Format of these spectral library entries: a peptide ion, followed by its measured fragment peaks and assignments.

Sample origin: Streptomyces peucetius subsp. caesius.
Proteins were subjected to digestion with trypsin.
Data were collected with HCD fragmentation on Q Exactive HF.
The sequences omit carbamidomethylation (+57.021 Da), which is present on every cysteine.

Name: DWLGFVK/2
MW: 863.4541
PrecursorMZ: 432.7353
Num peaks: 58
69.070 3
70.066 23
72.082 25 immonium V
74.061 5
76.797 3
84.082 13 immonium K-NH3
84.114 3
86.097 48 immonium L/I
88.040 6 a1+
98.985 29
120.081 38 immonium F
128.591 3
129.103 19 y1-H2O+
130.065 14
130.087 10 y1-NH3+
132.081 25
143.045 42
143.118 4 internal LG-CO
147.113 29 y1+
155.082 3
158.084 6
159.092 9 immonium W
169.076 3
170.059 6
171.113 4 internal LG
175.119 9
177.103 4 internal GF-CO
183.149 2
187.087 23
197.129 3
198.128 5
199.088 4
205.098 10 internal GF
208.955 5
210.950 8
211.144 4
219.150 5
224.073 11
228.171 5 y2-H2O+
239.082 5
246.181 20 y2+
248.996 3
256.109 10
259.143 5
273.160 6
274.092 2
274.119 100 a2+
284.103 28 b2-H2O+
301.523 7
302.114 27 b2+
304.165 3 internal GFV
318.182 30 internal LGF
389.256 12
393.249 6 y3+
450.271 38 y4+
563.356 42 y5+
725.188 3
850.298 3
How sure: 0.99

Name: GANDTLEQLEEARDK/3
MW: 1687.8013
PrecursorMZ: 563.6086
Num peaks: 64
120.081 17
129.066 17 b2+
129.103 22 y1-H2O+
130.065 56
130.087 13 y1-NH3+
136.076 16
140.821 14
140.835 9
147.113 21 y1+
157.134 10
158.093 29
159.077 9
166.062 8
170.060 34
173.129 16
175.119 100
183.150 11
185.166 13
187.145 18
189.088 14
197.129 9
201.123 17
215.139 17
224.125 9
230.077 11
235.111 23
243.132 9
259.140 25
269.129 18
270.140 8
274.187 10
276.168 9
288.204 15
310.150 9
313.114 8
328.159 11
346.173 55
371.194 19
383.704 15
401.233 7
423.221 8
427.275 10
432.229 14
471.775 8
489.280 18 y4+
499.801 13
528.278 11
533.306 14
545.308 27
546.294 30
550.274 9 y9-H2O++
615.819 11 y10++
618.320 16 y5+
629.338 21
666.343 7 y11++
723.394 7
747.366 23 y6+
766.400 11
839.458 7
860.450 21 y7+
863.452 10
971.488 8 y8-NH3+
988.508 14 y8+
1117.553 16 y9+
How sure: 0.99

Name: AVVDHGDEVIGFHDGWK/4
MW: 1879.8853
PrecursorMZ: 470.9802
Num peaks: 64
130.065 9
130.086 13 y1-NH3+
143.118 100 a2+
147.113 15 y1+
157.134 32
159.092 12 immonium W
171.113 21 b2+
171.149 6
175.119 12
177.102 4
183.111 5
185.128 14
199.181 11
200.141 5
201.123 4
224.332 14
227.175 7
253.093 30 internal DH
289.187 4
292.104 6
300.154 9
301.511 8
302.097 11 internal GDE
310.116 8 internal DHG
321.654 12 y5++
352.162 10 internal VDH
390.216 19 y3+
393.221 7
395.190 4 y6++
423.697 11 y7++
425.140 5 internal DHGD
444.295 8
457.183 10 internal GFHD
464.259 12
480.246 5 y8++
502.261 8
505.239 9 y4+
514.203 6
524.209 7
531.317 8
536.180 5
538.233 9
554.182 6
576.293 4
624.281 5 y5-H2O+
625.261 7 y5-NH3+
635.238 7
636.254 5
642.305 18 y5+
644.395 6
653.253 30
672.285 6
700.279 9
714.408 11
724.320 5
734.314 6
752.322 27
759.426 35
789.359 7 y6+
823.373 5 b8+
839.422 8
846.391 39 y7+
851.385 6
959.469 14 y8+
How sure: 0.99

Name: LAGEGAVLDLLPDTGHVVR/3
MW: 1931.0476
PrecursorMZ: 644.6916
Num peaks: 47
141.066 6
157.134 30 a2+
159.092 9
162.843 5
175.119 16 y1+
183.115 6
185.093 6 internal PD-CO
185.129 25 b2+
187.072 12 internal GE
199.180 5
201.124 7 internal LD-CO
213.087 10 internal PD
215.140 7
228.135 7 internal GAV
229.119 7 internal LD
242.151 12 b3+
244.094 6 internal GEG
244.166 32
247.110 8
256.233 4
283.143 5
298.772 5
301.515 20
311.139 6
315.130 6 internal AGEG
315.202 9
328.186 6 internal VLD
335.203 6
342.203 13 internal LDL
383.166 8
417.215 5
440.735 20 y8++
498.370 5
505.590 5
567.334 10 y5+
580.305 7 b7-H2O+
668.388 36 y6+
783.413 11 y7+
826.424 10 b9+
857.475 6
880.464 100 y8+
993.561 9
994.546 8
1106.618 8
1221.660 10 y11+
1334.718 11
1335.752 6
How sure: 0.99

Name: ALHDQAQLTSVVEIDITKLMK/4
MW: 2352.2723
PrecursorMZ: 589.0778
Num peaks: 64
171.077 20 internal TS-H2O
171.149 26 internal VV-CO
187.108 49 internal SV
187.144 28 internal LT-CO
189.087 18 internal TS
197.129 27 internal LT-H2O
199.144 21 internal VV
200.103 15 internal QA
201.123 56 internal VE-CO
215.140 36 internal LT
224.218 20
225.123 15
229.119 81 internal VE
230.150 25 internal TK
244.093 14 internal DQ
253.093 27 internal HD
270.146 46 internal TSV-H2O
278.153 27 y2+
284.161 20
286.177 14 internal SVV
288.154 22 internal TSV
296.148 38
304.661 28
310.145 22 b6-NH3++
318.659 18 b6++
322.188 35 b3+
327.171 28
374.175 12 b7-NH3++
381.153 16 internal HDQ
391.239 26 y3+
415.220 12 internal SVVE
437.214 29 b4+
443.249 14 internal IDIT
452.189 18 internal HDQA
454.244 21
457.230 13 internal VEID
515.257 12
519.334 23 y4+
536.807 16 y9-H2O++
537.312 20 y9-H2O++ isotope
545.814 14 y9++
548.248 13 b5-NH3+
565.275 71 b5+
571.337 14
595.350 35 y10++
608.319 12 a6+
619.287 13 b6-NH3+
620.381 42 y5+
636.310 70 b6+
653.338 26
684.428 15
688.394 20 y12++
733.466 39 y6+
738.918 15 y13++
747.341 15 b7-NH3+
764.370 100 b7+
848.493 81 y7+
877.453 18 b8+
961.578 74 y8+
963.568 12
1072.602 16 y9-H2O+
1090.616 68 y9+
1092.617 13
1189.691 58 y10+
How sure: 0.99